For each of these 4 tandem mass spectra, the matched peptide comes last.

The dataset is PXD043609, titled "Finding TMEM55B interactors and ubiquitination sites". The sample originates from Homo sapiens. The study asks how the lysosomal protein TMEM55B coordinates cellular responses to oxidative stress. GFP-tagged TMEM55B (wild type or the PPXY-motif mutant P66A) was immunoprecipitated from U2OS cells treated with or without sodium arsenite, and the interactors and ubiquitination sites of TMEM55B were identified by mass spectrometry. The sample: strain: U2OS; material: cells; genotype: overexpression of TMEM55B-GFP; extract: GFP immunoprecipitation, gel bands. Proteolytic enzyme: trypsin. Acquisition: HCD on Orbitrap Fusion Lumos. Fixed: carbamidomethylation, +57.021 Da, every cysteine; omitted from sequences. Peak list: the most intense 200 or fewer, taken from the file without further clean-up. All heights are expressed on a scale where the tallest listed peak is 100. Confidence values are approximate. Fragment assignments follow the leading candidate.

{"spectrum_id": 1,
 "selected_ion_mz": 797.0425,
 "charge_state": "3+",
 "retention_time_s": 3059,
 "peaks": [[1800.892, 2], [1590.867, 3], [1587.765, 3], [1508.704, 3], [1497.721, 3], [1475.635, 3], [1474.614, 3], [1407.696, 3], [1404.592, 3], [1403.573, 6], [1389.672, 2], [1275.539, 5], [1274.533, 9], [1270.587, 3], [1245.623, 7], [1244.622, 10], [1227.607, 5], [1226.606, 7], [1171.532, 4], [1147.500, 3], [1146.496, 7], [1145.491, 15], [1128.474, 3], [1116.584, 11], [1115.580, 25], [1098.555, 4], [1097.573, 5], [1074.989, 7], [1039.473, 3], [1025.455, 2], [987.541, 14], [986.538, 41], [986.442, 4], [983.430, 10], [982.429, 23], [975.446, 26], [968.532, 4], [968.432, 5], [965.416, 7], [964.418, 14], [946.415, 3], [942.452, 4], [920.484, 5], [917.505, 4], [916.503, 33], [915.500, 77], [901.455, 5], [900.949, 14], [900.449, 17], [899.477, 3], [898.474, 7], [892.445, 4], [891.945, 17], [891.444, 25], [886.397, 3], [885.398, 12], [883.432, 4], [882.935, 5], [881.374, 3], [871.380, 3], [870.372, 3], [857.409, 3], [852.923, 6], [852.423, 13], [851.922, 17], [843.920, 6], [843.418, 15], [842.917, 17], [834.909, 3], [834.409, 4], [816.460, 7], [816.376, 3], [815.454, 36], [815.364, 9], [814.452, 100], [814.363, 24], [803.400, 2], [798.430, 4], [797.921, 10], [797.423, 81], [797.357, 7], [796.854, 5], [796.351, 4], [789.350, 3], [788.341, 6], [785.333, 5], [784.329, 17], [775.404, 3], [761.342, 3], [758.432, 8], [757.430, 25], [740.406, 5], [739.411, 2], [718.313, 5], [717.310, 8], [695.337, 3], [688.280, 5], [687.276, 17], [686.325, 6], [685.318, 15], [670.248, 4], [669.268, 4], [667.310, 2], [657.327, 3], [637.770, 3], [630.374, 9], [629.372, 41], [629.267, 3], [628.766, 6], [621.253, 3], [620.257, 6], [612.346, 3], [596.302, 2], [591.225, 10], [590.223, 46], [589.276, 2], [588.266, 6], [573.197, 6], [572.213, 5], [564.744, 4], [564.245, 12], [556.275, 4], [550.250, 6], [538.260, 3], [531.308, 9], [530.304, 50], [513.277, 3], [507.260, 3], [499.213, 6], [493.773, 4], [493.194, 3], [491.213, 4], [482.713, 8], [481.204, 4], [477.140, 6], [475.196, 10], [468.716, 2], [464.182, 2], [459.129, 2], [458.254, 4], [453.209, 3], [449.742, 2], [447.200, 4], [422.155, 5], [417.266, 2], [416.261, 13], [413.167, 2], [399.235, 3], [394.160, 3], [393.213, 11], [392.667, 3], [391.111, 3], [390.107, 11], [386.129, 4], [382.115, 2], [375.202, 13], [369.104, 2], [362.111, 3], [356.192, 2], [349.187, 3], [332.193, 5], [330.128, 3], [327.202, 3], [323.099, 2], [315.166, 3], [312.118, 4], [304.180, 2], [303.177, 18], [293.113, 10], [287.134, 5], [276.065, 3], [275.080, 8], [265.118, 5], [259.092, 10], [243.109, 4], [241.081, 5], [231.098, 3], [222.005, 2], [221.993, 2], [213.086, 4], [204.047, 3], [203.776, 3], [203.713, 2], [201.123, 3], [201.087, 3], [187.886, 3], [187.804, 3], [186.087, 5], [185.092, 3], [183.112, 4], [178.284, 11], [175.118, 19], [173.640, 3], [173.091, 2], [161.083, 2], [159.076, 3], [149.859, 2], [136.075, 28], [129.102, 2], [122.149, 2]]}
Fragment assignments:
136.075: imm(Y)
159.076: int(TG)
173.091: int(AT)
175.118: y(1)
183.112: b(2)-H2O
185.092: int(DP-CO)
186.087: int(GQ)
201.087: int(EA)
201.123: b(2)
213.086: int(DP)
231.098: int(EE-CO)
241.081: int(EE-H2O)
259.092: int(EE)
265.118: int(TY)
275.080: int(NC)
276.065: int(CD)
287.134: int(TGQ)
293.113: int(YE)
303.177: y(2)
304.180: y(2) isotope
312.118: int(EEA-H2O)
315.166: b(3)
327.202: int(VNL)
330.128: int(EEA)
356.192: int(NLQ)
362.111: int(SNC)
390.107: int(NCD)
391.111: int(NCD) isotope
393.213: int(PPPT)
394.160: int(TYE)
399.235: y(3)-NH3
416.261: y(3)
417.266: y(3) isotope
422.155: int(YEE)
447.200: a(4)
449.742: y(8)-NH3++
458.254: y(8)++
475.196: b(4)
477.140: int(SNCD)
491.213: int(PTYE)
493.194: int(YEEA)
493.773: y(9)++
513.277: y(4)-NH3
530.304: y(4)
531.308: y(4) isotope
556.275: int(PPPTY)
572.213: b(5)-H2O
573.197: b(5)-NH3
588.266: int(PPTYE)
590.223: b(5)
591.225: b(5) isotope
612.346: y(5)-NH3
620.257: int(PTYEE)
629.372: y(5)
630.374: y(5) isotope
669.268: b(6)-H2O
670.248: b(6)-NH3
685.318: int(PPPTYE)
686.325: int(PPPTYE) isotope
687.276: b(6)
688.280: b(6) isotope
695.337: y(12)-H2O++
717.310: int(PPTYEE)
718.313: int(PPTYEE) isotope
740.406: y(6)-NH3
757.430: y(6)
758.432: y(6) isotope
784.329: b(7)
785.333: b(7) isotope
803.400: y(14)++
814.452: y(7)
815.454: y(7) isotope
816.460: y(7) 2nd isotope
842.917: y(15)-H2O++
843.418: y(15)-H2O++ isotope
843.920: y(15)-H2O++ 2nd isotope
851.922: y(15)++
852.423: y(15)++ isotope
852.923: y(15)++ 2nd isotope
881.374: b(8)
891.444: y(16)-H2O++
891.945: y(16)-H2O++ isotope
892.445: y(16)-H2O++ 2nd isotope
898.474: y(8)-NH3
899.477: y(8)-NH3 isotope
900.449: y(16)++
900.949: y(16)++ isotope
901.455: y(16)++ 2nd isotope
915.500: y(8)
916.503: y(8) isotope
917.505: y(8) 2nd isotope
964.418: b(9)-H2O
965.416: b(9)-H2O isotope
968.532: y(9)-H2O
982.429: b(9)
983.430: b(9) isotope
986.538: y(9)
987.541: y(9) isotope
1097.573: y(10)-H2O
1098.555: y(10)-NH3
1115.580: y(10)
1116.584: y(10) isotope
1128.474: b(10)-NH3
1145.491: b(10)
1146.496: b(10) isotope
1147.500: b(10) 2nd isotope
1226.606: y(11)-H2O
1227.607: y(11)-H2O isotope
1244.622: y(11)
1245.623: y(11) isotope
1274.533: b(11)
1275.539: b(11) isotope
1389.672: y(12)-H2O
1403.573: b(12)
1407.696: y(12)
1474.614: b(13)
1587.765: y(14)-H2O
Candidate: LSNCDPPPTYEEATGQVNLQR (prob. 99%)
Formula: C100H157N29O37S
Calculated monoisotopic mass: 2388.1016 Da

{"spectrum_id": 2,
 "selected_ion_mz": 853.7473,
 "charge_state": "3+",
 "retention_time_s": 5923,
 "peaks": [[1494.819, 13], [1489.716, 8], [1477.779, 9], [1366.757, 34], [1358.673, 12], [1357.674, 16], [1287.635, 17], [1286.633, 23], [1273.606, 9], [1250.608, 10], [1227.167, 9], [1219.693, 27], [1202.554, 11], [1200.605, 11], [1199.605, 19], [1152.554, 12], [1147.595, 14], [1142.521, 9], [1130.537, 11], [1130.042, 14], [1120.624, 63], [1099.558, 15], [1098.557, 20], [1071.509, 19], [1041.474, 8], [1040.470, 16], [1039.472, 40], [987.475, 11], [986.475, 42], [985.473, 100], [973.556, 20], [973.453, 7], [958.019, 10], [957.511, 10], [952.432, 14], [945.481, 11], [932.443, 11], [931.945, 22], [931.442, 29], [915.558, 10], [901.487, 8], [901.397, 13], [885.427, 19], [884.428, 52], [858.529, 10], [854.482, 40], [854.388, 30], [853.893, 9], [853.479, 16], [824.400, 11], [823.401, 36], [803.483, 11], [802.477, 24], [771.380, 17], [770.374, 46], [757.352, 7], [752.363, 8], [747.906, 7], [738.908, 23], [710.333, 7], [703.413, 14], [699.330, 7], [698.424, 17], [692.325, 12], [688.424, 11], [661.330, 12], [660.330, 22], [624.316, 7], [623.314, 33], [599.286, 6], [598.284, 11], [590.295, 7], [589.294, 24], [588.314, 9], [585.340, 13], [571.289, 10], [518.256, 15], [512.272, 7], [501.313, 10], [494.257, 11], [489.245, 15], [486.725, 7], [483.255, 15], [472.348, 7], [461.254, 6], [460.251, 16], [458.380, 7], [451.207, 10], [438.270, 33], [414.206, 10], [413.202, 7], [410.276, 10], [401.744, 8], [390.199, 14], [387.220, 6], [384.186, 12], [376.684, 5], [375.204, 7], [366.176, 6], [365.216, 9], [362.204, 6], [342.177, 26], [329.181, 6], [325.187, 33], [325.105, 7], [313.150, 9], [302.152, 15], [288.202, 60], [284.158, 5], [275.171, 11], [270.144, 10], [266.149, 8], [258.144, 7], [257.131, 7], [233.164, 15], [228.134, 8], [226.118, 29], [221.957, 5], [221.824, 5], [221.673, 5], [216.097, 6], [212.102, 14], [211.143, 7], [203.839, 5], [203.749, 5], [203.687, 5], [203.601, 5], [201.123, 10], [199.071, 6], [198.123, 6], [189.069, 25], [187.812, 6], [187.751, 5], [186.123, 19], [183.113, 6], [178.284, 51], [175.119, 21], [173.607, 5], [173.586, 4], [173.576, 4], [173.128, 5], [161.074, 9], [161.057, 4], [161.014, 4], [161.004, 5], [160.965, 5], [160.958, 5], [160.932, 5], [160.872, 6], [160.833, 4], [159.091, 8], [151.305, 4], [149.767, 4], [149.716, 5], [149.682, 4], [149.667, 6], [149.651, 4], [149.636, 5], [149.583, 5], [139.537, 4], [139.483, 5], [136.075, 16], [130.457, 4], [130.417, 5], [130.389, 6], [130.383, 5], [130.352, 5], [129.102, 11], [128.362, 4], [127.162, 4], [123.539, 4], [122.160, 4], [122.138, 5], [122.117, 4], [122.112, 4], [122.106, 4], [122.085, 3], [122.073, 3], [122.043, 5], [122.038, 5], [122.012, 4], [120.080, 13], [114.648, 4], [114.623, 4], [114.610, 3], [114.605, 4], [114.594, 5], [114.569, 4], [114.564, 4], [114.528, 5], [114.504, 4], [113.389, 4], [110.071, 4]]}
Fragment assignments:
120.080: imm(F)
136.075: imm(Y)
161.074: a(2)
175.119: y(1)
189.069: b(2)
258.144: int(SAV)
288.202: y(2)
302.152: b(3)
313.150: int(PQS)
329.181: int(LTN)
384.186: int(PQSA)
460.251: y(4)
461.254: y(4) isotope
483.255: int(PQSAV)
598.284: int(PQSAVD)
599.286: int(PQSAVD) isotope
623.314: y(5)
624.316: y(5) isotope
884.428: y(7)
885.427: y(7) isotope
985.473: y(8)
986.475: y(8) isotope
987.475: y(8) 2nd isotope
1071.509: b(11)
1098.557: y(9)
1099.558: y(9) isotope
1199.605: y(10)
1200.605: y(10) isotope
1202.554: b(12)
1286.633: y(11)
1287.635: y(11) isotope
1357.674: y(12)
1358.673: y(12) isotope
Candidate: GMIPQSAVDTAMASTLTNFYGDLR (prob. 99%)
Formula: C110H175N29O37S2
Calculated monoisotopic mass: 2558.2145 Da

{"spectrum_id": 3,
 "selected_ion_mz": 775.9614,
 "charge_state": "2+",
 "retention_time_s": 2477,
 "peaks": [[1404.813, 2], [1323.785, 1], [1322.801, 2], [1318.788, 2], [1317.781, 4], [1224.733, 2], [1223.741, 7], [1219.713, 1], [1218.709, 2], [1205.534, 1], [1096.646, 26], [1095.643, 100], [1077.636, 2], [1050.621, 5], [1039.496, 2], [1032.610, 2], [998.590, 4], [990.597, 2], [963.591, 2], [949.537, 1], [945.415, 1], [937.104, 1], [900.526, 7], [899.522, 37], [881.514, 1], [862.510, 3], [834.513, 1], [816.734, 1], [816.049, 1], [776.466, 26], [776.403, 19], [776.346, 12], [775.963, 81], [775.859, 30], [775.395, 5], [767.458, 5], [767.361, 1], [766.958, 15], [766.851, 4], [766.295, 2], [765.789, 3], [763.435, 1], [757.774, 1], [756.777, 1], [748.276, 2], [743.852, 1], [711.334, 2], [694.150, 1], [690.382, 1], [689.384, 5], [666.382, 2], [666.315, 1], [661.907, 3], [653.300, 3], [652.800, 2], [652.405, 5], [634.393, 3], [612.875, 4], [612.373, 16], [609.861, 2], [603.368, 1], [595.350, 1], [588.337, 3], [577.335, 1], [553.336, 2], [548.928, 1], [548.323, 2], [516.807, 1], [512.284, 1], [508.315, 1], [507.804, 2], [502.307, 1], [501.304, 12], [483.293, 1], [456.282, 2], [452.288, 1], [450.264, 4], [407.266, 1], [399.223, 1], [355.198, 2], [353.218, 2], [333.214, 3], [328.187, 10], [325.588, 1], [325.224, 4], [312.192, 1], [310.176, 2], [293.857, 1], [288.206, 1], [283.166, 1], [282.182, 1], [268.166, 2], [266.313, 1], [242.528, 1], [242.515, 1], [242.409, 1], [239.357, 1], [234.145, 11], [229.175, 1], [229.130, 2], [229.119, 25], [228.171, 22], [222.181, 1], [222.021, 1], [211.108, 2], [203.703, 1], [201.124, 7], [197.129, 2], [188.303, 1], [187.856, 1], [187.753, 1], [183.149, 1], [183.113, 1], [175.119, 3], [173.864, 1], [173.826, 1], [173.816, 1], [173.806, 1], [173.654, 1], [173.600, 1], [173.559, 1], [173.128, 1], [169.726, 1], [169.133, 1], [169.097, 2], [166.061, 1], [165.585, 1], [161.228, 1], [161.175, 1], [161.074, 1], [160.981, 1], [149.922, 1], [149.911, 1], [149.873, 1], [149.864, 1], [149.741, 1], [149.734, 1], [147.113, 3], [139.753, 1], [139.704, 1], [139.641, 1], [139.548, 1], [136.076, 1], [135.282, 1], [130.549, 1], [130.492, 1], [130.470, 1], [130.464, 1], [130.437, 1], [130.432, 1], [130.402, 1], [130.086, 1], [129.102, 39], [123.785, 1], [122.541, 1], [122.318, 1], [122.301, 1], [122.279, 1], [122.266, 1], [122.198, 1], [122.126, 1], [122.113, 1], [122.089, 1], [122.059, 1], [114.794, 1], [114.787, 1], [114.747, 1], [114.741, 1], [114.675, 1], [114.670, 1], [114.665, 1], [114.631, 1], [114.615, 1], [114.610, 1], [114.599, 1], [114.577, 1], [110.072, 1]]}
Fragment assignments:
129.102: y(1)-H2O
130.086: y(1)-NH3
147.113: y(1)
169.097: int(PA)
169.133: int(PV-CO)
197.129: int(PV)
201.124: a(2)
211.108: b(2)-H2O
228.171: int(VK)
229.119: b(2)
229.175: int(VK) isotope
234.145: y(2)
268.166: int(PAV)
310.176: b(3)-H2O
312.192: int(PIT)
325.224: int(VKP)
328.187: b(3)
333.214: y(3)
355.198: int(SPAV)
399.223: int(PITS)
407.266: int(PVPI)
450.264: y(9)++
456.282: b(4)
483.293: y(5)-H2O
501.304: y(5)
502.307: y(5) isotope
508.315: int(PVPIT)
516.807: b(10)-H2O++
548.323: y(11)++
553.336: b(5)
588.337: y(6)
595.350: int(PVPITS)
603.368: y(12)-H2O++
609.861: b(12)++
612.373: y(12)++
612.875: y(12)++ isotope
634.393: b(6)-H2O
652.405: b(6)
661.907: y(13)++
689.384: y(7)
690.382: y(7) isotope
766.958: parent-H2O++
767.458: parent-H2O++ isotope
775.963: parent++
776.466: parent++ isotope
881.514: y(9)-H2O
899.522: y(9)
900.526: y(9) isotope
963.591: b(9)
998.590: y(10)
1032.610: b(10)-H2O
1050.621: b(10)
1077.636: y(11)-H2O
1095.643: y(11)
1096.646: y(11) isotope
1218.709: b(12)
1219.713: b(12) isotope
1223.741: y(12)
1317.781: b(13)
1318.788: b(13) isotope
1322.801: y(13)
1404.813: b(14)
Candidate: EVVKPVPITSPAVSK (prob. 99%)
Formula: C71H123N17O21
Calculated monoisotopic mass: 1549.9079 Da

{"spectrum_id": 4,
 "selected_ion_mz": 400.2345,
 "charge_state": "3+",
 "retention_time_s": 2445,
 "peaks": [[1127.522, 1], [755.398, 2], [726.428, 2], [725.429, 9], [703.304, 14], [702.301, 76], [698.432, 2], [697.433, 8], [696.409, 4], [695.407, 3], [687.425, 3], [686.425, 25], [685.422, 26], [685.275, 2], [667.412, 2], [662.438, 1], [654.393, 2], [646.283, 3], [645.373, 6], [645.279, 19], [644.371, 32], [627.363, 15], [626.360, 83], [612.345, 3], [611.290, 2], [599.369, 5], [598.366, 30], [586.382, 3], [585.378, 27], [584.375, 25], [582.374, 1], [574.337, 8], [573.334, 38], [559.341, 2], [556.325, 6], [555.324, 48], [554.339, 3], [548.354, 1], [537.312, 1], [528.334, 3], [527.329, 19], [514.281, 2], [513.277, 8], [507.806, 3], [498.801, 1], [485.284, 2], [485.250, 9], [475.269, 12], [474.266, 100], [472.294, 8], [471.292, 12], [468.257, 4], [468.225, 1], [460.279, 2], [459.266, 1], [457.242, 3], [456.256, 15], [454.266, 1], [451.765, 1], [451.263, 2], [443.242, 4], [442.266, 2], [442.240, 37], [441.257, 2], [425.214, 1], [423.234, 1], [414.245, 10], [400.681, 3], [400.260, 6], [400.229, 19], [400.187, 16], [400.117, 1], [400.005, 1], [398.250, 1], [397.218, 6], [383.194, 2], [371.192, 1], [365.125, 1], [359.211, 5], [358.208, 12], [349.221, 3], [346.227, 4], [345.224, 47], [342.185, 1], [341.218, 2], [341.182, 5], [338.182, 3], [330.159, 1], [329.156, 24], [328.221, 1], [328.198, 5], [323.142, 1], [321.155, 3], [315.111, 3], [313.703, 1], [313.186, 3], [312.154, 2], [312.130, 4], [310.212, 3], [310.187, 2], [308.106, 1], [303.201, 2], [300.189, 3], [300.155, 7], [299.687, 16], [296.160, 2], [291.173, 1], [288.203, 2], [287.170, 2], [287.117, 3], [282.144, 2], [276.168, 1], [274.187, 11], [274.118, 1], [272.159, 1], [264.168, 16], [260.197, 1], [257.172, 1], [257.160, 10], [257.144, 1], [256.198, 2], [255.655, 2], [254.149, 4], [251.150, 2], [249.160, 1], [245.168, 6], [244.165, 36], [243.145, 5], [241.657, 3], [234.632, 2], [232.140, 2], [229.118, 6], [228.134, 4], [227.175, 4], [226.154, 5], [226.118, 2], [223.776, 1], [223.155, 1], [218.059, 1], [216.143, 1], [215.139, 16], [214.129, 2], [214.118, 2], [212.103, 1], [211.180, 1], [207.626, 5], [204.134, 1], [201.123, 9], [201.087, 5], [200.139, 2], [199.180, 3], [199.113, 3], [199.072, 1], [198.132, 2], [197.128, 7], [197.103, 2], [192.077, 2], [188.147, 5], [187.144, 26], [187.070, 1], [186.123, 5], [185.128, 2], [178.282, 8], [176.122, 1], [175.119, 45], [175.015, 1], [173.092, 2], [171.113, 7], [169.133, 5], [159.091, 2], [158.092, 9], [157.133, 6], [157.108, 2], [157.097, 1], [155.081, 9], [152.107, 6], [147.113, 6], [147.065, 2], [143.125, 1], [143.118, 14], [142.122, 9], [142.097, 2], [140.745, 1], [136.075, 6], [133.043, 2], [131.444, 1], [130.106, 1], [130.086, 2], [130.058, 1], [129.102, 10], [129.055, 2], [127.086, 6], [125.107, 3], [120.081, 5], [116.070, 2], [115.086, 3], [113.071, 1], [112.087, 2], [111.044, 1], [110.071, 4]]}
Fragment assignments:
112.087: imm(R-NH3)
143.118: int(AV-CO)
157.108: y(1)-H2O
157.133: int(LA-CO)
158.092: y(1)-NH3
171.113: int(AV)
173.092: int(EA-CO)
175.119: y(1)
176.122: y(1) isotope
185.128: int(LA)
197.103: b(2)-NH3
199.180: int(LL-CO)
201.087: int(EA)
201.123: int(DL-CO)
214.129: b(2)
227.175: int(LL)
229.118: int(DL)
257.160: y(2)-NH3
274.187: y(2)
282.144: int(AVE-H2O)
287.170: y(5)++
300.155: int(AVE)
312.130: b(3)-NH3
328.198: y(3)-NH3
329.156: b(3)
330.159: b(3) isotope
345.224: y(3)
346.227: y(3) isotope
371.192: int(AVEA)
414.245: a(4)
425.214: b(4)-NH3
442.240: b(4)
443.242: b(4) isotope
456.256: y(4)-H2O
457.242: y(4)-NH3
474.266: y(4)
475.269: y(4) isotope
527.329: a(5)
528.334: a(5) isotope
537.312: b(5)-H2O
555.324: b(5)
556.325: b(5) isotope
573.334: y(5)
574.337: y(5) isotope
598.366: a(6)
599.369: a(6) isotope
626.360: b(6)
627.363: b(6) isotope
644.371: y(6)
645.373: y(6) isotope
697.433: a(7)
698.432: a(7) isotope
725.429: b(7)
726.428: b(7) isotope
Candidate: GRDLLAVEAVR (prob. 99%)
Formula: C51H91N17O16
Calculated monoisotopic mass: 1197.6830 Da